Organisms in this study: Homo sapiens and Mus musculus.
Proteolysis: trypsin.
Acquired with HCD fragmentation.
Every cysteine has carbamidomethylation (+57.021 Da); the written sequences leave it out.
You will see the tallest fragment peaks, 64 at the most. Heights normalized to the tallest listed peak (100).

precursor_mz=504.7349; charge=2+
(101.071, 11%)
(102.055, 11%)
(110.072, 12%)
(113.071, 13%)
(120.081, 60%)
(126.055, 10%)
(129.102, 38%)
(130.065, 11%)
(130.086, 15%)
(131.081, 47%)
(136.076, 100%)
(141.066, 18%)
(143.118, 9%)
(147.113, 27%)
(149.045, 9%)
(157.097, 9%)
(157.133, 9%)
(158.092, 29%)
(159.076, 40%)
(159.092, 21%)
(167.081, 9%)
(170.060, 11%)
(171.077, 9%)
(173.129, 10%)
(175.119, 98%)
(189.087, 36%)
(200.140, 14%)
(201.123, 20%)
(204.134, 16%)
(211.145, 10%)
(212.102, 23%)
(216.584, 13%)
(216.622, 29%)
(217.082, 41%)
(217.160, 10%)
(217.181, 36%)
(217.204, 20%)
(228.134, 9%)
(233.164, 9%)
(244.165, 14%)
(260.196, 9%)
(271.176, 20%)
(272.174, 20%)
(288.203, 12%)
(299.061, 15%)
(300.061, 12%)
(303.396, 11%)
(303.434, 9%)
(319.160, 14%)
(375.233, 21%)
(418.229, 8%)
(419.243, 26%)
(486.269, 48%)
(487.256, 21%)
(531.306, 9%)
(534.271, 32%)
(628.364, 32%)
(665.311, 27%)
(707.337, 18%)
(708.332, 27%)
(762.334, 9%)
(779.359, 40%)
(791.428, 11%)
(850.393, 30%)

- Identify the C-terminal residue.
  Arginine, i.e. R.

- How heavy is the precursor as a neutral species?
  Neutral mass = 2 × (m/z − 1.00728) = 1007.455 Da.

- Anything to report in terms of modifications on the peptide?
  No reportable modification.

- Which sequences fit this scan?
  ASANMDLMR (prob. 98%)

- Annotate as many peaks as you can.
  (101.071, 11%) n/a
(102.055, 11%) n/a
(110.072, 12%) n/a
(113.071, 13%) n/a
(120.081, 60%) n/a
(126.055, 10%) n/a
(129.102, 38%) n/a
(130.065, 11%) n/a
(130.086, 15%) n/a
(131.081, 47%) a2
(136.076, 100%) n/a
(141.066, 18%) b2-H2O
(143.118, 9%) n/a
(147.113, 27%) n/a
(149.045, 9%) n/a
(157.097, 9%) n/a
(157.133, 9%) n/a
(158.092, 29%) y1-NH3
(159.076, 40%) b2
(159.092, 21%) n/a
(167.081, 9%) n/a
(170.060, 11%) n/a
(171.077, 9%) n/a
(173.129, 10%) n/a
(175.119, 98%) y1
(189.087, 36%) n/a
(200.140, 14%) n/a
(201.123, 20%) n/a
(204.134, 16%) n/a
(211.145, 10%) n/a
(212.102, 23%) b3-H2O
(216.584, 13%) n/a
(216.622, 29%) n/a
(217.082, 41%) n/a
(217.160, 10%) n/a
(217.181, 36%) n/a
(217.204, 20%) n/a
(228.134, 9%) n/a
(233.164, 9%) n/a
(244.165, 14%) n/a
(260.196, 9%) n/a
(271.176, 20%) n/a
(272.174, 20%) n/a
(288.203, 12%) n/a
(299.061, 15%) n/a
(300.061, 12%) n/a
(303.396, 11%) n/a
(303.434, 9%) n/a
(319.160, 14%) n/a
(375.233, 21%) n/a
(418.229, 8%) n/a
(419.243, 26%) y3
(486.269, 48%) n/a
(487.256, 21%) n/a
(531.306, 9%) n/a
(534.271, 32%) y4
(628.364, 32%) n/a
(665.311, 27%) y5
(707.337, 18%) n/a
(708.332, 27%) n/a
(762.334, 9%) y6-NH3
(779.359, 40%) y6
(791.428, 11%) n/a
(850.393, 30%) y7

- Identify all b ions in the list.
  b2.